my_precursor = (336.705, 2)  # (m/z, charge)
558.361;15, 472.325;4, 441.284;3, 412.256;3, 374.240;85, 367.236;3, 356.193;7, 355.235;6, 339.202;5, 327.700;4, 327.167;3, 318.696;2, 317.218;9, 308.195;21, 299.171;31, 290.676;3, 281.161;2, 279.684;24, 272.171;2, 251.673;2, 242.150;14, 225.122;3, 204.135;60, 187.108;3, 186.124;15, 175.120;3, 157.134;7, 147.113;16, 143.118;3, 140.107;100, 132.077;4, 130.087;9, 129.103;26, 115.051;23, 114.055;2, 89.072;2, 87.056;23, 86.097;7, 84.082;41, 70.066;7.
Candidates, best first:
#1 GGK[+56.0262]GLGK (90%)
Monoisotopic mass: 671.3966 Da; Cleavages seen: 6 of 6; Protein: Histone H4 (H4C1, P62805); Protein's organism: Homo sapiens
Peak annotations:
147.11 y1
204.14 y2
317.22 y3
374.24 y4
558.36 y5
279.68 y5²⁺
308.20 y6²⁺
115.05 b2
299.17 b3
356.19 b4
129.10 y1-H2O
130.09 y1-NH3
186.12 y2-H2O
187.11 y2-NH3
281.16 b3-H2O
87.06 a2
327.70 p-H2O²⁺
242.15 internal GK[+56.0262]
355.24 internal K[+56.0262]GL
412.26 internal GK[+56.0262]GL
84.08 K-NH3 immonium
86.10 L/I immonium

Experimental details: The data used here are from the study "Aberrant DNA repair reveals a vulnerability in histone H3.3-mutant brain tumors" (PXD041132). Sampled organism(s): Homo sapiens. Sample conditions: strain: U2OS; material: cells (histone gel bands from total extract). For digestion, trypsin was used. Mass spectrometer Q Exactive HF, fragmentation HCD.